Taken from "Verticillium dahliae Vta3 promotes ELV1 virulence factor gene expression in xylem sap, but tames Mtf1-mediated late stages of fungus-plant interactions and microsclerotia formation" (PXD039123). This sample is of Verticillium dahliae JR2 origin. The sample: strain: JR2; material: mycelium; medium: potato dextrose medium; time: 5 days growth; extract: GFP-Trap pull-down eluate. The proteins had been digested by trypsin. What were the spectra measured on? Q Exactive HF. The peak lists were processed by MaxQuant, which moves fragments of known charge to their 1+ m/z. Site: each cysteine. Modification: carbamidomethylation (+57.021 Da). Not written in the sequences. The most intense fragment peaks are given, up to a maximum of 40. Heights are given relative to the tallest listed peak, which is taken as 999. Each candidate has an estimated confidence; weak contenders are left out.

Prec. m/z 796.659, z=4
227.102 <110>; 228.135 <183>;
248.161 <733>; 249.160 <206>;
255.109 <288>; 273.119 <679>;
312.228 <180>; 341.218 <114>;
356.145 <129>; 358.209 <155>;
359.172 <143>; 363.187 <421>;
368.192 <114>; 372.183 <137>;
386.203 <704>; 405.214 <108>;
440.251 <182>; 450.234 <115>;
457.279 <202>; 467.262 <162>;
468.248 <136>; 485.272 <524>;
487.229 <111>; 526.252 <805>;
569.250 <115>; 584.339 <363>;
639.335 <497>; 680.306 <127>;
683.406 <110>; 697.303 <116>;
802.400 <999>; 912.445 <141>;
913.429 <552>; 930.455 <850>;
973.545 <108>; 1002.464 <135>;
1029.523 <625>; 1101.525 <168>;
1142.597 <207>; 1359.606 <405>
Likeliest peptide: GSQLVVVPFNQGSKQDVEELVQYIYDTK
Match probability: 90%
PTMs: none
Share of listed intensity explained: 83%
Bond coverage: 13 of 27
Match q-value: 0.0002
Observed mass: 3182.607 Da
Order taken from the database: G1-Q3, P8-E19, T27-K28
Peak annotations: 802.400 [y(6)] | 930.455 [y(7)] | 526.252 [y(4)] | 248.161 [y(2)] | 386.203 [b(4)] | 273.119 [b(3)] | 1029.523 [y(8)] | 913.429 [y(7)-NH3] | 485.272 [b(5)] | 639.335 [y(5)] | 363.187 [y(3)] | 584.339 [b(6)] | 255.109 [b(3)-H2O] | 1142.597 [y(9)] | 457.279 [a(5)] | 228.135 [internal VQ] | 312.228 [internal LVV] | 467.262 [b(5)-H2O] | 358.209 [a(4)] | 359.172 [internal PFN] | 912.445 [y(7)-H2O] | 468.248 [b(5)-NH3] | 341.218 [internal QLV] | 368.192 [b(4)-H2O] | 487.229 [internal PFNQ] | 683.406 [b(7)] | 405.214 [internal QYI]